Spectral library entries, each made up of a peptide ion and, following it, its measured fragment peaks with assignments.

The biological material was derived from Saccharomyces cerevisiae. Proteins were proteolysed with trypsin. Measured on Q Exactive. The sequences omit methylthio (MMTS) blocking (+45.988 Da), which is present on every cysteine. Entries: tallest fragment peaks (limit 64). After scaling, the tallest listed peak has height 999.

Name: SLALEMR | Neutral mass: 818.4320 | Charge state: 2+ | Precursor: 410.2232
         M/Z     Relative   Annotation
======================================
      60.045           36          a1+
      69.070           25
      70.029           22
      70.065          146
      72.081          247
      84.045           40 E-H2O immonium
      84.081          200
      86.096          822 L/I immonium
      87.055           51
      88.039           23
     102.054           32   E immonium
     110.071           31
     120.080          339
     129.102          165
     130.086           49
     136.075          101
     141.101           24
     143.117           31
     147.112          144
     157.133           39    int LA-CO
     173.127          999          a2+
     175.118          160          y1+
     185.127           52       int LA
     185.164           34
     188.069           25
     199.179           28
     201.122          244          b2+
     217.096           24
     218.149           27
     228.133           34
     272.159           29          b3+
     306.157          211          y2+
     314.104           98
     327.076           46
     369.123          104
     393.246           36
     416.221          128
     435.198          112          y3+
     548.276          172          y4+
     619.318          644          y5+
     673.387           29
Match probability: 99%

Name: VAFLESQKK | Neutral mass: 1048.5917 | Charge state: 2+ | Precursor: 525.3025
         M/Z     Relative   Annotation
======================================
      74.060           45
      84.045           60 E-H2O immonium
      84.081          463 K-NH3 immonium
      86.097          999 L/I immonium
      87.055           53
     101.071           79   Q immonium
     102.055          122   E immonium
     110.071          223
     120.081          656   F immonium
     129.102          675      y1-H2O+
     130.086          173      y1-NH3+
     136.075          140
     143.117          406          a2+
     145.060           57
     147.112          279          y1+
     169.060           58
     169.096           85
     171.112          434          b2+
     171.125           47
     175.119           83
     198.992           43
     199.179           62
     218.149           46
     219.112           48       int AF
     233.164          210    int FL-CO
     234.145           73
     240.134           66
     261.158           84       int FL
     268.165          247
     275.208           70          y2+
     287.170           72
     303.135           46
     318.179          137          b3+
     327.164           81
     355.194           44
     412.255           52
     426.232          203
     440.255           73         y7++
     454.264           46
     475.765           74         y8++
     490.296          168          y4+
     507.290           85
     619.340          490          y5+
     714.409           49      y6-H2O+
     732.422          293          y6+
     879.487          358          y7+
     950.524          168          y8+
Match probability: 99%

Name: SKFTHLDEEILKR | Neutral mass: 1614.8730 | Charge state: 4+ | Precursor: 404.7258
         M/Z     Relative   Annotation
======================================
     120.081          382   F immonium
     127.087           72
     129.102          999
     130.086          385
     131.081           73
     136.075          145
     147.112          592
     173.092           99
     175.118          228          y1+
     176.106           57
     185.165           56
     191.047           68
     201.123           60
     216.134           39          b2+
     219.149           93
     221.127           53
     223.106           83
     229.118           37
     239.113           55
     246.180          200
     247.143           44
     251.150           53
     272.161           36
     276.133           47
     288.202           36
     299.170           41
     302.079          113
     303.212          219          y2+
     306.143          261
     333.176           37
     363.694           36
     370.142          675
     372.141           40
     384.883           67        y9+++
     385.235           61     y6-H2O++
     386.182           39      int FTH
     387.168          289
     393.248          368
     394.180           37
     398.136          123
     399.657           40
     413.654           42
     415.163          222
     416.297          371          y3+
     451.752           83         y7++
     456.280           37
     467.589           47       y11+++
     494.223           36
     495.220           38     int HLDE
     508.290           96         y8++
     519.259           66
     526.738           56
     529.380          130          y4+
     562.247           48
     576.820           92         y9++
     597.331           46
     609.300           80
     658.424           84          y5+
     743.330           45
     787.467           61          y6+
     872.380           60
     902.495           85          y7+
    1015.577           51          y8+
    1087.502           37          b9+
Match probability: 99%